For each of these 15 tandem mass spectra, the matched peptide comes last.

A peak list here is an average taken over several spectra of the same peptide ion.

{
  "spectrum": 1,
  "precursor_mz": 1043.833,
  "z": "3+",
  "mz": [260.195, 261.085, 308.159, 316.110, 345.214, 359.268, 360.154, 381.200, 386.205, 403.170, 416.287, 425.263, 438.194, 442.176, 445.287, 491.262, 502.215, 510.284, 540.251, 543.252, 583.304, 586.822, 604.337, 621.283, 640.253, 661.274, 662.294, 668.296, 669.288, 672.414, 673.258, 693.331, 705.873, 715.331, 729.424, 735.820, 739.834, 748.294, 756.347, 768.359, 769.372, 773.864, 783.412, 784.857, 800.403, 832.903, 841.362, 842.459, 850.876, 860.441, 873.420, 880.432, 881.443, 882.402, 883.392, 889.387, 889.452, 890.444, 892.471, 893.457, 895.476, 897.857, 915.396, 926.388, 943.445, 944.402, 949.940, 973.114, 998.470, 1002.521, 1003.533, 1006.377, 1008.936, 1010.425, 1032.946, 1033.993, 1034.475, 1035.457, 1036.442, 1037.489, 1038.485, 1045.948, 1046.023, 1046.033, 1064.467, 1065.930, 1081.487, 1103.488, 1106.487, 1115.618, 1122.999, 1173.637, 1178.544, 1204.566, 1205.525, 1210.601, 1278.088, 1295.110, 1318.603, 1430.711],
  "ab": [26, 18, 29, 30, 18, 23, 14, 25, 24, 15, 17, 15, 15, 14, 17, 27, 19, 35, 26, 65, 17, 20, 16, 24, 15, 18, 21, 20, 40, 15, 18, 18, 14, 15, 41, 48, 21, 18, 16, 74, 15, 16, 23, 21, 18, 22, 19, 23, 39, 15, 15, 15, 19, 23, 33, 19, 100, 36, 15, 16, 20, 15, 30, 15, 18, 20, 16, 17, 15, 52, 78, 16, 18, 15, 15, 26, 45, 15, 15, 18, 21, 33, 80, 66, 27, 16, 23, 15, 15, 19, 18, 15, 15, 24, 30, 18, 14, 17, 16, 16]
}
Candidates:
1. IAPNM(+15.99)PQNQAC(+57.02)LDVMEEGILC(+57.02)GGQAGVLK [99%]
Interpreted peaks: 260.195 is y(2); 316.110 is internal-EEG; 359.268 is y(3); 360.154 is internal-VME; 416.287 is y(4); 543.252 is b(5); 586.822 is y(12)²⁺; 672.414 is y(7); 729.424 is y(8); 768.359 is b(7); 769.372 is b(7) isotope; 882.402 is b(8); 889.452 is y(9); 890.444 is y(9) isotope; 1002.521 is y(10); 1064.467 is b(10)-NH3; 1081.487 is b(10); 1115.618 is y(11); 1430.711 is y(14)

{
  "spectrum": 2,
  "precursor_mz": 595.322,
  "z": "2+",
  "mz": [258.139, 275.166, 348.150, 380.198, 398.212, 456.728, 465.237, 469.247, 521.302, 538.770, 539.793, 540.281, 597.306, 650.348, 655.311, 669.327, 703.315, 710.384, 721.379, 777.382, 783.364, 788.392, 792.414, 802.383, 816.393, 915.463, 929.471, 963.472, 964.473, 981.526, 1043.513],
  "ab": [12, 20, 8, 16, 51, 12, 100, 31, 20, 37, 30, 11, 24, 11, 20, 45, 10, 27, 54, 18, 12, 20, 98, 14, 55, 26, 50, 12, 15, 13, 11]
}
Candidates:
1. LFHAAEFVQK [99%]
Interpreted peaks: 258.139 is y(2)-NH3; 275.166 is y(2); 348.150 is internal-AEF; 380.198 is b(3)-H2O; 398.212 is b(3); 456.728 is y(8)-NH3²⁺; 465.237 is y(8)²⁺; 469.247 is b(4); 521.302 is y(4); 538.770 is y(9)²⁺; 540.281 is b(5); 650.348 is y(5); 669.327 is b(6); 721.379 is y(6); 788.392 is a(7); 792.414 is y(7); 816.393 is b(7); 915.463 is b(8); 929.471 is y(8); 1043.513 is b(9)

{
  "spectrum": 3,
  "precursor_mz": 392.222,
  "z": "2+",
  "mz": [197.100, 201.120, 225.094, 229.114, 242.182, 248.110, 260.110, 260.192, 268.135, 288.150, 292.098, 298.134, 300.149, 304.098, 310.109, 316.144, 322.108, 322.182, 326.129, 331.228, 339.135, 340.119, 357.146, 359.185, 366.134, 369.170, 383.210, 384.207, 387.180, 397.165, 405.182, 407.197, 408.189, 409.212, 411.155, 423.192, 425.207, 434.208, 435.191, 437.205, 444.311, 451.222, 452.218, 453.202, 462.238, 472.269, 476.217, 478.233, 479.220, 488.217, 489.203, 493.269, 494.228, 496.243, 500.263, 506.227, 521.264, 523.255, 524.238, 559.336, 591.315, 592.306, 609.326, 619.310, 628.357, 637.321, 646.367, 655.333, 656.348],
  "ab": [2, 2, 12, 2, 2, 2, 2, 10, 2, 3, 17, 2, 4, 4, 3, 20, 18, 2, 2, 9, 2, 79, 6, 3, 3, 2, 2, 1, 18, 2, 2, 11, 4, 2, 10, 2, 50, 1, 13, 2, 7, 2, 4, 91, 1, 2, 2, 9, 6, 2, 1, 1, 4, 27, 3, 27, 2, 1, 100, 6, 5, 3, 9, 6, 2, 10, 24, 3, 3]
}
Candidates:
1. HSDIALK [99%]
Interpreted peaks: 197.100 is a(2); 201.120 is internal-DI-CO; 225.094 is b(2); 229.114 is internal-DI; 242.182 is y(2)-H2O; 260.192 is y(2); 298.134 is internal-SDI-H2O; 300.149 is internal-DIA; 316.144 is internal-SDI; 322.108 is b(3)-H2O; 331.228 is y(3); 340.119 is b(3); 383.210 is precursor-H2O²⁺; 387.180 is internal-SDIA; 425.207 is a(4); 435.191 is b(4)-H2O; 444.311 is y(4); 453.202 is b(4); 496.243 is a(5); 506.227 is b(5)-H2O; 524.238 is b(5); 559.336 is y(5); 609.326 is a(6); 619.310 is b(6)-H2O; 628.357 is y(6)-H2O; 637.321 is b(6); 646.367 is y(6)

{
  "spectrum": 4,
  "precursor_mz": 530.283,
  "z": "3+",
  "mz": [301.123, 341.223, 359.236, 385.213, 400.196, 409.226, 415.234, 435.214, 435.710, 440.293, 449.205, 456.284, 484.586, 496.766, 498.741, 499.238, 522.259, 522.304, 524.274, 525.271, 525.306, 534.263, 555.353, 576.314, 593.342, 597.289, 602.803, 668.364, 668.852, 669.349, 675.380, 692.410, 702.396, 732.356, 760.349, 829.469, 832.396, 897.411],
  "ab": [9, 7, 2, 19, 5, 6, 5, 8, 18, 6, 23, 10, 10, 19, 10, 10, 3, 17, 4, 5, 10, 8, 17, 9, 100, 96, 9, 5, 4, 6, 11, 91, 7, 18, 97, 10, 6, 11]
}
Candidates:
1. IRDPDYHVALRPH [99%]
Interpreted peaks: 301.123 is internal-YH; 341.223 is internal-ALR; 385.213 is b(3); 400.196 is internal-YHV; 409.226 is y(3); 415.234 is y(7)²⁺; 440.293 is internal-VALR; 449.205 is b(7)²⁺; 496.766 is y(8)²⁺; 498.741 is b(8)²⁺; 499.238 is b(8)²⁺ isotope; 522.304 is y(4); 524.274 is precursor-H2O³⁺; 534.263 is b(9)²⁺; 576.314 is y(5)-NH3; 593.342 is y(5); 597.289 is b(5); 602.803 is y(10)²⁺; 668.852 is b(11)²⁺; 669.349 is b(11)²⁺ isotope; 675.380 is y(6)-NH3; 692.410 is y(6); 732.356 is a(6); 760.349 is b(6); 829.469 is y(7); 897.411 is b(7)

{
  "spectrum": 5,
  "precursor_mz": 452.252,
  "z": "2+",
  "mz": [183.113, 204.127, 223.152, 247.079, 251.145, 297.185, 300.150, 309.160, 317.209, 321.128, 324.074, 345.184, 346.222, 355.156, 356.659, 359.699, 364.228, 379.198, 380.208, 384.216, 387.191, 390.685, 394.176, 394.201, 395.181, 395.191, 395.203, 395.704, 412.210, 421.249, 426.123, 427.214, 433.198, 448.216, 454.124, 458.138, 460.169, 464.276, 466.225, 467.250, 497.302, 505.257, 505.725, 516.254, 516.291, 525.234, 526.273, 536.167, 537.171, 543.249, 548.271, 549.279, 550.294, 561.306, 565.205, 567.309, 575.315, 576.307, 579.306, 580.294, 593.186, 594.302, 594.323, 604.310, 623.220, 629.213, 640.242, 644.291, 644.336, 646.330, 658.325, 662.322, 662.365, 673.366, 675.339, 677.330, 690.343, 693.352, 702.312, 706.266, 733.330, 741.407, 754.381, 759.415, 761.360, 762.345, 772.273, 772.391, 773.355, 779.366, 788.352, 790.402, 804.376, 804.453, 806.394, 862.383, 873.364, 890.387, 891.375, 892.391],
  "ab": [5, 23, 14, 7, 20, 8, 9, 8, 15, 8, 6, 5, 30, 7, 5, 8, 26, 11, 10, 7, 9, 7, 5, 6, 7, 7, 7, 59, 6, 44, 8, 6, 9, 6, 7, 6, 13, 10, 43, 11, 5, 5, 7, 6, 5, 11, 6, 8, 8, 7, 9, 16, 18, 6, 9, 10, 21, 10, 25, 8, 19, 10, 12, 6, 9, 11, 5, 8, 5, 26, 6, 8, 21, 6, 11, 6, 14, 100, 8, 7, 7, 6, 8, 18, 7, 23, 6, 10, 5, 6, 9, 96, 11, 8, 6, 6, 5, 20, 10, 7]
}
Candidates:
1. IPNLSMTK [99%]
Interpreted peaks: 297.185 is a(3); 379.198 is y(3); 387.191 is y(7)-NH3²⁺; 395.704 is y(7)²⁺; 412.210 is internal-PNLS; 448.216 is y(4)-H2O; 466.225 is y(4); 543.249 is internal-PNLSM; 561.306 is y(5)-H2O; 579.306 is y(5); 644.291 is internal-PNLSMT; 675.339 is y(6)-H2O; 693.352 is y(6); 772.391 is y(7)-H2O; 790.402 is y(7)

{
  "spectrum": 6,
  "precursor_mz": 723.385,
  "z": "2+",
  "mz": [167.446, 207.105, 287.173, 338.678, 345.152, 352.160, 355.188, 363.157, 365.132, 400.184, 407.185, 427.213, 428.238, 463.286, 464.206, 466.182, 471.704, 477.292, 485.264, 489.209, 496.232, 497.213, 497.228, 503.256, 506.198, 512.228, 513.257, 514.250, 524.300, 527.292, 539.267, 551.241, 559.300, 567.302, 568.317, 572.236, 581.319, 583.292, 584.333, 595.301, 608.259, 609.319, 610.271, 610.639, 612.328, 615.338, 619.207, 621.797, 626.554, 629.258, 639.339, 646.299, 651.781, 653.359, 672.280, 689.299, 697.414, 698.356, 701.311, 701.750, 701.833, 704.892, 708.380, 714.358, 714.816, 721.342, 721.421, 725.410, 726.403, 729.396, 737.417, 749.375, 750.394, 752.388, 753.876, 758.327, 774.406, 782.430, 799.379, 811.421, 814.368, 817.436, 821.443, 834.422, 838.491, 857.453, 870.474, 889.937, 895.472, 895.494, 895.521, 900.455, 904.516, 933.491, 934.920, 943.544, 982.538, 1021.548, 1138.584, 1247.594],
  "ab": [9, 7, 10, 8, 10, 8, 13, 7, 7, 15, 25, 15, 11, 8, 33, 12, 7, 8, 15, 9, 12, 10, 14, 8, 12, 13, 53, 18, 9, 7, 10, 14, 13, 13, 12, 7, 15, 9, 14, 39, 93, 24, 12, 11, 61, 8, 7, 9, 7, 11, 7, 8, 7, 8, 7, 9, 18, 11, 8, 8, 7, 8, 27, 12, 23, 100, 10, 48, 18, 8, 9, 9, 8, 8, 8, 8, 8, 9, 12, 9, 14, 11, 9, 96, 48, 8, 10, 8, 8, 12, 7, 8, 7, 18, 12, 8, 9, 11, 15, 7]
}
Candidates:
1. GVENLVIIGSGPAGY [99%]
Interpreted peaks: 400.184 is b(4); 407.185 is y(4); 464.206 is y(5); 485.264 is a(5); 496.232 is b(5)-NH3; 513.257 is b(5); 551.241 is y(6); 584.333 is a(6); 595.301 is b(6)-NH3; 608.259 is y(7); 612.328 is b(6); 697.414 is a(7); 708.380 is b(7)-NH3; 714.358 is precursor-H2O²⁺; 721.342 is y(8); 725.410 is b(7); 726.403 is b(7) isotope; 834.422 is y(9); 838.491 is b(8); 895.521 is b(9); 933.491 is y(10); 982.538 is b(10); 1021.548 is b(11)-H2O

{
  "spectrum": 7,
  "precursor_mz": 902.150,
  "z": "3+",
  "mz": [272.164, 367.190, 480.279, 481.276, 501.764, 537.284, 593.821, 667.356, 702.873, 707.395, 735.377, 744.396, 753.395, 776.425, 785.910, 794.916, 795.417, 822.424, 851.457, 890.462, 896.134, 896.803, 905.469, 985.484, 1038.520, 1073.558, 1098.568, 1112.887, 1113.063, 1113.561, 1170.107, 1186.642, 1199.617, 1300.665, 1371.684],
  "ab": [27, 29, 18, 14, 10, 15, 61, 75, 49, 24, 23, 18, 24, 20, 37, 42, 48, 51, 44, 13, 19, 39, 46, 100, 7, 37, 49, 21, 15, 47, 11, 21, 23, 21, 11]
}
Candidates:
1. HIGLVQQEPALFATTIYDNILYGK [99%]
Interpreted peaks: 367.190 is y(3); 480.279 is y(4); 501.764 is b(9)²⁺; 537.284 is b(10)²⁺; 593.821 is b(11)²⁺; 667.356 is b(12)²⁺; 702.873 is b(13)²⁺; 707.395 is y(6); 744.396 is b(14)-H2O²⁺; 753.395 is b(14)²⁺; 776.425 is b(7); 794.916 is b(15)-H2O²⁺; 795.417 is b(15)-NH3²⁺; 822.424 is y(7); 851.457 is b(16)-H2O²⁺; 896.134 is precursor-H2O³⁺; 905.469 is b(8); 985.484 is y(8); 1073.558 is b(10); 1098.568 is y(9); 1113.063 is b(20)²⁺; 1186.642 is b(11); 1199.617 is y(10); 1300.665 is y(11); 1371.684 is y(12)

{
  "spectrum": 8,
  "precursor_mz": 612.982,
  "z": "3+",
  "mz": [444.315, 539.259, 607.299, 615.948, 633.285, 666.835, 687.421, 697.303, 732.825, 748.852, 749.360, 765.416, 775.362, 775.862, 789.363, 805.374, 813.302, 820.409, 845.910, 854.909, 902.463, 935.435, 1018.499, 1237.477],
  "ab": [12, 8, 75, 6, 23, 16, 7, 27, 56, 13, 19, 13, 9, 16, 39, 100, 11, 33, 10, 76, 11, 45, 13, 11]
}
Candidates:
1. KVNYLFHDC(+57.02)SEALLK [99%]
Interpreted peaks: 444.315 is y(4); 607.299 is precursor-NH3³⁺; 697.303 is b(11)²⁺; 732.825 is b(12)²⁺; 765.416 is b(6); 789.363 is b(13)²⁺; 805.374 is y(13)²⁺; 820.409 is y(7); 845.910 is b(14)²⁺; 854.909 is y(14)²⁺; 902.463 is b(7); 935.435 is y(8)

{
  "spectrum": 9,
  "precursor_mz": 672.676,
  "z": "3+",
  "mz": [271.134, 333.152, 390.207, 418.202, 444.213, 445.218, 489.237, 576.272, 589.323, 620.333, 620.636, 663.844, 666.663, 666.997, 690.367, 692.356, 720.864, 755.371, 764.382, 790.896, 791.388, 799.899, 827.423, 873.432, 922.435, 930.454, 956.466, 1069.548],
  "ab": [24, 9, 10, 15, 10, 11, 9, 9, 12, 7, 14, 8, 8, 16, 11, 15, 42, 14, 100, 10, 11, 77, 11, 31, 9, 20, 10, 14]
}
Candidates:
1. GVNFASGGSGILEHTGQVTGK [99%]
Interpreted peaks: 271.134 is b(3); 333.152 is internal-NFA; 390.207 is a(4); 418.202 is b(4); 489.237 is b(5); 576.272 is b(6); 589.323 is y(6); 620.333 is y(12)²⁺; 620.636 is y(19)³⁺; 663.844 is y(13)²⁺; 666.663 is precursor-H2O³⁺; 666.997 is precursor-NH3³⁺; 690.367 is y(7); 692.356 is y(14)²⁺; 720.864 is y(15)²⁺; 755.371 is y(16)-H2O²⁺; 764.382 is y(16)²⁺; 790.896 is y(17)-H2O²⁺; 791.388 is y(17)-NH3²⁺; 799.899 is y(17)²⁺; 827.423 is y(8); 873.432 is y(18)²⁺; 930.454 is y(19)²⁺; 956.466 is y(9); 1069.548 is y(10)

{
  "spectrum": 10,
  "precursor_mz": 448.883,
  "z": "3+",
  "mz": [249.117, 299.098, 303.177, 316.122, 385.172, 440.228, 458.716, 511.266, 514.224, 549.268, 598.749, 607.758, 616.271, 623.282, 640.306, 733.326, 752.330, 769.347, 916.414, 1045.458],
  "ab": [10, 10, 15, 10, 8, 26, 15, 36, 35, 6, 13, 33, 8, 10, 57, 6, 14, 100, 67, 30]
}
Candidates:
1. IWEFEEAHQR [99%]
Interpreted peaks: 303.177 is y(2); 316.122 is internal-WE; 385.172 is y(6)²⁺; 440.228 is y(3); 458.716 is y(7)²⁺; 511.266 is y(4); 514.224 is y(8)-H2O²⁺; 607.758 is y(9)-NH3²⁺; 616.271 is y(9)²⁺; 623.282 is y(5)-NH3; 640.306 is y(5); 752.330 is y(6)-NH3; 769.347 is y(6); 916.414 is y(7); 1045.458 is y(8)

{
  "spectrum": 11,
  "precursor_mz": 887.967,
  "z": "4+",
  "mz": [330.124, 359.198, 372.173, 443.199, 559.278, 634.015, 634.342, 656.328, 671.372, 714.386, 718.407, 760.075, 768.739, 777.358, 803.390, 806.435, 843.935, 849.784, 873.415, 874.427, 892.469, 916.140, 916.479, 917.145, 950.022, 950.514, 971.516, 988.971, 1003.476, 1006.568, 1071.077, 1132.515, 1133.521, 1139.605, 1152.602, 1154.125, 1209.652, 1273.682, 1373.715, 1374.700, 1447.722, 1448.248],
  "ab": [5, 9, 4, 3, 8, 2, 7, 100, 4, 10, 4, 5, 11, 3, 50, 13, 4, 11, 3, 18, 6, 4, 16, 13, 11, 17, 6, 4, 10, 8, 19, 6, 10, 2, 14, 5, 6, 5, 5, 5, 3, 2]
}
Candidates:
1. IPVLLHDGRPVC(+57.02)ESLVILEYLEEAFPEASPR [90%]
Interpreted peaks: 330.124 is internal-EEA; 359.198 is y(3); 372.173 is internal-LEE; 559.278 is y(5); 656.328 is y(6); 671.372 is b(18)³⁺; 714.386 is b(19)³⁺; 768.739 is b(20)³⁺; 803.390 is y(7); 806.435 is b(21)³⁺; 843.935 is b(15)²⁺; 873.415 is y(15)-H2O²⁺; 874.427 is y(8); 892.469 is b(23)³⁺; 916.140 is b(24)³⁺; 950.022 is b(17)²⁺; 950.514 is b(17)²⁺ isotope; 1003.476 is y(9); 1006.568 is b(18)²⁺; 1071.077 is b(19)²⁺; 1132.515 is y(10); 1152.602 is b(20)²⁺; 1273.682 is b(22)²⁺; 1373.715 is b(24)²⁺

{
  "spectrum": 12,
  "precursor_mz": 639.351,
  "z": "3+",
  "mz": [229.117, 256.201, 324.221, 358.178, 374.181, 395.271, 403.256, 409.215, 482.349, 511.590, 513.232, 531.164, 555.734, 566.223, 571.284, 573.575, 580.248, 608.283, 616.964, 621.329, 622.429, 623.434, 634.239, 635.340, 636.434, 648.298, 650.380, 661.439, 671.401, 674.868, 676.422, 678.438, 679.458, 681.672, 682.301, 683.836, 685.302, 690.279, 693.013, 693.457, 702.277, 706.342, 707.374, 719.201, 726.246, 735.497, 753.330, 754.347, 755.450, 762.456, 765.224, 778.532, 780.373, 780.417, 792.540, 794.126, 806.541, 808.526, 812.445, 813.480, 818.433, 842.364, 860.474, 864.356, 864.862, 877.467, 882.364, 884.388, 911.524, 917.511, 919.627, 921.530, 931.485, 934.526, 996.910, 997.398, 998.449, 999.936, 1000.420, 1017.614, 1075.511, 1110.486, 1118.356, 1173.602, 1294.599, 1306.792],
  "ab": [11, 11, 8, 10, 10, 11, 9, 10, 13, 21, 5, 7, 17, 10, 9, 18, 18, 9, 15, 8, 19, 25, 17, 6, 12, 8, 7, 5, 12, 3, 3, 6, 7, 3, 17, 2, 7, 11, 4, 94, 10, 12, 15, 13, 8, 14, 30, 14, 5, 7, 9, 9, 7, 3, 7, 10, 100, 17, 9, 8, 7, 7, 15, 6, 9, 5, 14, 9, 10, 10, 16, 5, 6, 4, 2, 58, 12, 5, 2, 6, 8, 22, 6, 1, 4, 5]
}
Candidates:
1. KPIGIIALLDEAC(+57.02)MFPK [90%]
Interpreted peaks: 395.271 is b(8)-NH3²⁺; 555.734 is y(9)²⁺; 622.429 is b(6); 676.422 is b(7)-NH3; 682.301 is y(5); 693.457 is b(7); 753.330 is y(6); 780.373 is y(14)-H2O²⁺; 806.541 is b(8); 864.356 is y(7)-H2O; 882.364 is y(7); 919.627 is b(9); 997.398 is y(8); 1017.614 is b(10)-NH3; 1110.486 is y(9); 1294.599 is y(11)

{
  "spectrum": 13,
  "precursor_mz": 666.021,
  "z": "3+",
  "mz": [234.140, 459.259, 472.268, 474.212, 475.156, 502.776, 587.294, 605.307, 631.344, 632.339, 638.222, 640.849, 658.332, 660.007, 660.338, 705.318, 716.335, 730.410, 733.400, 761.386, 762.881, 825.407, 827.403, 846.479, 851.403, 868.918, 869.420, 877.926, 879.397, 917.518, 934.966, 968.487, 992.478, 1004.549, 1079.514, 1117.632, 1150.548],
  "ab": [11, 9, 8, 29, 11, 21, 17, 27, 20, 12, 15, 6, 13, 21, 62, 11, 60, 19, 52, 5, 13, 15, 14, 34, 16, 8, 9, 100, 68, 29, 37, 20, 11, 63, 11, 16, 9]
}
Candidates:
1. KITEDEYISAIKEEISK [99%]
Interpreted peaks: 234.140 is y(2); 459.259 is y(8)²⁺; 472.268 is b(4); 475.156 is internal-TEDE; 502.776 is y(9)²⁺; 587.294 is b(5); 605.307 is y(5); 640.849 is y(11)²⁺; 660.007 is precursor-H2O³⁺; 660.338 is precursor-NH3³⁺; 716.335 is b(6); 733.400 is y(6); 762.881 is y(13)²⁺; 825.407 is b(14)²⁺; 827.403 is y(14)²⁺; 846.479 is y(7); 851.403 is a(7); 868.918 is y(15)-H2O²⁺; 869.420 is y(15)-NH3²⁺; 877.926 is y(15)²⁺; 879.397 is b(7); 917.518 is y(8); 992.478 is b(8); 1004.549 is y(9); 1079.514 is b(9); 1117.632 is y(10); 1150.548 is b(10)

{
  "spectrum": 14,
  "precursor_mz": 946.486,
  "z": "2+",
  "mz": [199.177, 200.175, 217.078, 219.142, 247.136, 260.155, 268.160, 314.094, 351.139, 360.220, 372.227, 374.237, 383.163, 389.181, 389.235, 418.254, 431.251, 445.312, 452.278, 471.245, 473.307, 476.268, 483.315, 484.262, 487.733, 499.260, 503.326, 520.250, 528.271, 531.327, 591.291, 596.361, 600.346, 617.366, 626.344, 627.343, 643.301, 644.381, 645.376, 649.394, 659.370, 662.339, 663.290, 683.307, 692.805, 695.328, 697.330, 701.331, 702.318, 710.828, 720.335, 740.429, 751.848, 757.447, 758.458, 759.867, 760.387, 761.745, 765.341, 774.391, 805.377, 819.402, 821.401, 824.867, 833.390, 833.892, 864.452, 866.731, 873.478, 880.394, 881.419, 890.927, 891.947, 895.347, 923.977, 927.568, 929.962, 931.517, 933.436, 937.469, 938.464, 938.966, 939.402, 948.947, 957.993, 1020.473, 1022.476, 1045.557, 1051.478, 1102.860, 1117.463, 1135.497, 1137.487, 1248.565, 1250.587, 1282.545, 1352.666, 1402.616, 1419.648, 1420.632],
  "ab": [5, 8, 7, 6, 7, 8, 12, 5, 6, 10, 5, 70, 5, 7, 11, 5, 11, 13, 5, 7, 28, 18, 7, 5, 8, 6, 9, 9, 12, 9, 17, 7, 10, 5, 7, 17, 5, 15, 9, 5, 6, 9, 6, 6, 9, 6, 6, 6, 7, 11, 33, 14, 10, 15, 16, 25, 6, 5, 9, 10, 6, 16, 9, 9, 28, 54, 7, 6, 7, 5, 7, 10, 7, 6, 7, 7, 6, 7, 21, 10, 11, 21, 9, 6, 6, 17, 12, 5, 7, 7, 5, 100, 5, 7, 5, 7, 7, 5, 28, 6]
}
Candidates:
1. ILFVGNIDSNVEDSELK [99%]
Interpreted peaks: 199.177 is a(2); 217.078 is internal-SE; 360.220 is internal-LFV; 374.237 is b(3); 389.235 is y(3); 445.312 is a(4); 473.307 is b(4); 476.268 is y(4); 591.291 is y(5); 627.343 is b(6)-NH3; 644.381 is b(6); 645.376 is b(6) isotope; 701.331 is y(13)-H2O²⁺; 702.318 is y(6)-H2O; 720.335 is y(6); 740.429 is b(7)-NH3; 757.447 is b(7); 759.867 is y(14)²⁺; 819.402 is y(7); 824.867 is y(15)-NH3²⁺; 833.390 is y(15)²⁺; 833.892 is y(15)²⁺ isotope; 881.419 is y(16)-NH3²⁺; 933.436 is y(8); 937.469 is precursor-H2O²⁺; 1020.473 is y(9); 1135.497 is y(10); 1248.565 is y(11); 1402.616 is y(13)-NH3; 1419.648 is y(13); 1420.632 is y(13) isotope

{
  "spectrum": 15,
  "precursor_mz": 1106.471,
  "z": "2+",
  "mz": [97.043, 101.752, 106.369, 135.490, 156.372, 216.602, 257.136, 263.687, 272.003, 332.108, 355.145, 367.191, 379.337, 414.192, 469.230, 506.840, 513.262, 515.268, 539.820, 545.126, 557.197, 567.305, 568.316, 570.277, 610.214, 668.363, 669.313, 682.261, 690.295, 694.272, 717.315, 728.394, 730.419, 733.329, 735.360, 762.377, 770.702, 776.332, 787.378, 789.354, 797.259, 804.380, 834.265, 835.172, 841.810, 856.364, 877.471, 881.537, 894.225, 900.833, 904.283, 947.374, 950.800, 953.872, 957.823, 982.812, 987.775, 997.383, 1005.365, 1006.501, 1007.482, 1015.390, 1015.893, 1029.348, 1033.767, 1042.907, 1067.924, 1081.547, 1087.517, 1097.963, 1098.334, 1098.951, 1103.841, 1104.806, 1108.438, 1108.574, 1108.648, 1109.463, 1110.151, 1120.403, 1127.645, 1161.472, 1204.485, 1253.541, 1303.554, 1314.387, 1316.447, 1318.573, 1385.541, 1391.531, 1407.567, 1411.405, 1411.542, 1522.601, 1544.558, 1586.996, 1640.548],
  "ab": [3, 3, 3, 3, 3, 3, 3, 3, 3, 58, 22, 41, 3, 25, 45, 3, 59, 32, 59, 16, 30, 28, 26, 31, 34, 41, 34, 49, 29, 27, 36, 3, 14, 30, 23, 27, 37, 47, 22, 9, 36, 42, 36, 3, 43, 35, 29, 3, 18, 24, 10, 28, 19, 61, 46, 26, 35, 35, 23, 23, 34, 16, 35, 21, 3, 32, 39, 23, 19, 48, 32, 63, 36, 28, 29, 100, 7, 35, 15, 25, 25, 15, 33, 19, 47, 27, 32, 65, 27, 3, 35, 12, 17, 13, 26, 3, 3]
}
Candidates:
1. LADNVGYAC(+57.02)SM(+15.99)ADC(+57.02)TSLGYK [90%]
Interpreted peaks: 367.191 is y(3); 414.192 is b(4); 513.262 is b(5); 567.305 is y(5); 570.277 is b(6); 668.363 is y(6); 733.329 is b(7); 804.380 is b(8); 841.810 is y(15)-NH3²⁺; 947.374 is b(9)-NH3; 1161.472 is y(10); 1391.531 is y(12)-NH3; 1544.558 is b(14)

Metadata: The sample derives from Zea mays. Fragmentation: CID.